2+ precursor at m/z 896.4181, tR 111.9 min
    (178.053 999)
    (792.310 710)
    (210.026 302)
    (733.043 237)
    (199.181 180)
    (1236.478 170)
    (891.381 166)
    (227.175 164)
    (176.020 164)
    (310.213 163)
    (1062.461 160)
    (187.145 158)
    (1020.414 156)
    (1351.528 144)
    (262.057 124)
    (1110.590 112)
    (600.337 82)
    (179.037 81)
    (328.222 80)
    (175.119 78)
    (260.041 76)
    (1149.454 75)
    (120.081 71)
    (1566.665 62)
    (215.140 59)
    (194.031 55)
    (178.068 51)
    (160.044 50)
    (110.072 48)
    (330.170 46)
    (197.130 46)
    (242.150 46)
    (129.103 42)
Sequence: LLTLDSEEVPEAC[+57.0215]C[+57.0215]R
How sure: 0.99
Modifications: carbamidomethylation on C13 and carbamidomethylation on C14
Chemical formula: C73H122N20O28S2
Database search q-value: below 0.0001
Observed mass: 1790.822 Da
Order taken from the database: P10-C14
Fragment annotation: y1 = 175.119; int(LT-CO) = 187.145; int(VP) = 197.130; a2 = 199.181; int(LT) = 215.140; b2 = 227.175; b3-H2O = 310.213; b3 = 328.222; y6 = 792.310; y7 = 891.381; y8 = 1020.414; y9 = 1149.454; y10 = 1236.478; y11 = 1351.528

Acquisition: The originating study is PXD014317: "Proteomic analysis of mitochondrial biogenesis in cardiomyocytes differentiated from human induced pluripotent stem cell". Species listed for the study: Homo sapiens and Mus musculus. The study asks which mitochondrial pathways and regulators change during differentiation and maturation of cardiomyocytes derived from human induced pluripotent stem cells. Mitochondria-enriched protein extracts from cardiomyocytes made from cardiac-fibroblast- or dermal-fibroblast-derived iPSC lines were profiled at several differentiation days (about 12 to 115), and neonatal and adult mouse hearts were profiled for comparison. Experimental condition: material: iPSC-derived cardiomyocytes; time: day 39 of differentiation; extract: mitochondria-enriched protein extract. Peptides were generated by digestion with trypsin. The measurements were made on Q Exactive.